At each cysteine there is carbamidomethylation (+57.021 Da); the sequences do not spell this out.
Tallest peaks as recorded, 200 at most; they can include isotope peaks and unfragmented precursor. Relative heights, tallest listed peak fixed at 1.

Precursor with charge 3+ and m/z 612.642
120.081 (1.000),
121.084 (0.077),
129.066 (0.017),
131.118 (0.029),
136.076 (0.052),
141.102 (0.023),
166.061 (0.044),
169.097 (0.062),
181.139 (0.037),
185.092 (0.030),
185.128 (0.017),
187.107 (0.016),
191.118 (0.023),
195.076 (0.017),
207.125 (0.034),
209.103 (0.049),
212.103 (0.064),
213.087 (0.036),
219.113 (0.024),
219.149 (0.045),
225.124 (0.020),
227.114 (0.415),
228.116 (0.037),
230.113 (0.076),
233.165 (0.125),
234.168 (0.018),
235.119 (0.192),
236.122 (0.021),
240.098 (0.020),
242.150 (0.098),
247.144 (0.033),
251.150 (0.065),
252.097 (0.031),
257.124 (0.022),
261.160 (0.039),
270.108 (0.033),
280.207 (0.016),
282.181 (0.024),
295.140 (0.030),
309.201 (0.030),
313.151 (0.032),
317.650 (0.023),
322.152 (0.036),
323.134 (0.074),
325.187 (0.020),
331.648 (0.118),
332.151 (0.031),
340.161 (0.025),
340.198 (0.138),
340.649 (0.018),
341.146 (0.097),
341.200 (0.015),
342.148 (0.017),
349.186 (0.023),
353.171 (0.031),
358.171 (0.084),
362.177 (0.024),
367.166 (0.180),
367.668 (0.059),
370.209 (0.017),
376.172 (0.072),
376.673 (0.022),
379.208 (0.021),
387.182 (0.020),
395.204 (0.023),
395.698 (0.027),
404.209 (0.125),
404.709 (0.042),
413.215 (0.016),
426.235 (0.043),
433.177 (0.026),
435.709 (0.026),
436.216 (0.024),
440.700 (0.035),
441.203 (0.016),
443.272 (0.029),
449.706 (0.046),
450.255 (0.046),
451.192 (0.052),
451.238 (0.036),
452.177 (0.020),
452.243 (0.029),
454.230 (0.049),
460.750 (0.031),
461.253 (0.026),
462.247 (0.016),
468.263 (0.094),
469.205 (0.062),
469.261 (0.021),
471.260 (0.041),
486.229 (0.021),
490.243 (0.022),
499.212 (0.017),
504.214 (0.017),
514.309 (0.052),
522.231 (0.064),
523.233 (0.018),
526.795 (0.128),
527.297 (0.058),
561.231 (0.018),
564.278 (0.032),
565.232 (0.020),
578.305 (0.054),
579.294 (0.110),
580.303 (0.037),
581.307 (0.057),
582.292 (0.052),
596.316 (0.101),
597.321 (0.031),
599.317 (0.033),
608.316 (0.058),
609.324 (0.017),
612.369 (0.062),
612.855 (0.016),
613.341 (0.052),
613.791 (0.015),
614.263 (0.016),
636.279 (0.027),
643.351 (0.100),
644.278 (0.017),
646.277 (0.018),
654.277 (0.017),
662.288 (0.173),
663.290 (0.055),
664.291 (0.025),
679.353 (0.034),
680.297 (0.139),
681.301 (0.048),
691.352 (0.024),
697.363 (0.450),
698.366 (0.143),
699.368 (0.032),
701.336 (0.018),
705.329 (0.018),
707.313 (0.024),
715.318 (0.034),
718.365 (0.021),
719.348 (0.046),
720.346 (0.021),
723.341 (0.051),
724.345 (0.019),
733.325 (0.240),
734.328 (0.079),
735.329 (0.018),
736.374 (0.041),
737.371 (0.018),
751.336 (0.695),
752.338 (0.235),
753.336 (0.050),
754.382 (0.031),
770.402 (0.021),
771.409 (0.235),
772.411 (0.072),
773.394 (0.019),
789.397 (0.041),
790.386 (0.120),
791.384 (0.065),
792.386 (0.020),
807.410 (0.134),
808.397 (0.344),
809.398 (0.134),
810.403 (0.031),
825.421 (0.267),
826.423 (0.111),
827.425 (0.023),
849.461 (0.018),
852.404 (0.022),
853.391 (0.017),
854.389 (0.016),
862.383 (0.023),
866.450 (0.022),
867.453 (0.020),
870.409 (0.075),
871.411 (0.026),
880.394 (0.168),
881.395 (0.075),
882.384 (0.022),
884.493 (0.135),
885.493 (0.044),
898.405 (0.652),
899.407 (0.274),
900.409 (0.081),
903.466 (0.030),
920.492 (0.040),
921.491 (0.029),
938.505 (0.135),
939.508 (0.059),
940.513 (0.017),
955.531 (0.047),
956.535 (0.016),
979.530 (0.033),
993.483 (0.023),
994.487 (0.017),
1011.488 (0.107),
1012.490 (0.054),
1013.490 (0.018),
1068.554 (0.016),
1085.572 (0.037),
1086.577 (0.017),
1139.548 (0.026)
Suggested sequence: PHSEAGTAFIQTQQLHA (confident)
Share of listed intensity explained: 70% | Bond coverage: 12 of 16 | Protein's organism: Homo sapiens | Measured neutral mass: 1834.904 Da | Residues whose order the peaks leave open: P1-H2, G6-T7, H16-A17
Fragment assignments: y2 +HA at 227.114, y3 +L at 340.198, y5 +QQ at 596.316, y6 +T at 697.363, y6++ at 349.186, y7 +Q at 825.421, y7++ at 413.215, y8 +I at 938.505, y9 +F at 1085.572, b2 +PH at 235.119, b3 +S at 322.152, b4 +E at 451.192, b5 +A at 522.231, b7 +GT at 680.297, b8 +A at 751.336, b8++ at 376.172, b9 +F at 898.405, b9++ at 449.706, b10 +I at 1011.488, b11 +Q at 1139.548, y2-H2O at 209.103, y5-NH3 at 579.294, y6-H2O at 679.353, y7-H2O at 807.410, y7-NH3 at 808.397, y7-H2O++ at 404.209, y8-H2O at 920.492, y8-H2O++ at 460.750, y9-NH3 at 1068.554, b7-H2O at 662.288, b7-H2O++ at 331.648, b8-H2O at 733.325, b8-H2O++ at 367.166, b9-H2O at 880.394, b9-H2O++ at 440.700, b10-H2O at 993.483, a2 at 207.125, a8 at 723.341, a9 at 870.409, internal-AG at 129.066, internal-AF-CO at 191.118, internal-QT-H2O at 212.103, internal-AF at 219.113, internal-QT at 230.113, internal-FI-CO at 233.165, internal-IQ at 242.150, internal-LH at 251.150, internal-QQ at 257.124, internal-FI at 261.160, internal-QTQ-H2O at 340.161, internal-QTQ at 358.171, internal-QQL at 370.209, internal-QLH at 379.208, internal-QTQQ at 486.229, imm(F) at 120.081, imm(F) isotope at 121.084, y2 isotope at 228.116, internal-FI-CO isotope at 234.168, b2 isotope at 236.122, b7-H2O++ isotope at 332.151, y3 isotope at 341.200, b8-H2O++ isotope at 367.668, b8++ isotope at 376.673, y7-H2O++ isotope at 404.709, b9-H2O++ isotope at 441.203, y8-H2O++ isotope at 461.253, b5 isotope at 523.233, y5 isotope at 597.321, b7-H2O isotope at 663.290, b7-H2O 2nd isotope at 664.291, b7 isotope at 681.301, y6 isotope at 698.366, y6 2nd isotope at 699.368, a8 isotope at 724.345, b8-H2O isotope at 734.328, b8-H2O 2nd isotope at 735.329, b8 isotope at 752.338, b8 2nd isotope at 753.336, y7-NH3 isotope at 809.398, y7-NH3 2nd isotope at 810.403, y7 isotope at 826.423, y7 2nd isotope at 827.425, a9 isotope at 871.411, b9-H2O isotope at 881.395, b9 isotope at 899.407, b9 2nd isotope at 900.409, y8-H2O isotope at 921.491, y8 isotope at 939.508, y8 2nd isotope at 940.513, b10-H2O isotope at 994.487, b10 isotope at 1012.490, b10 2nd isotope at 1013.490, y9 isotope at 1086.577

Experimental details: Sample: Homo sapiens. Recorded for this sample: strain: RPE-1; material: cells; time: 32 h chase. The fragments were produced by HCD.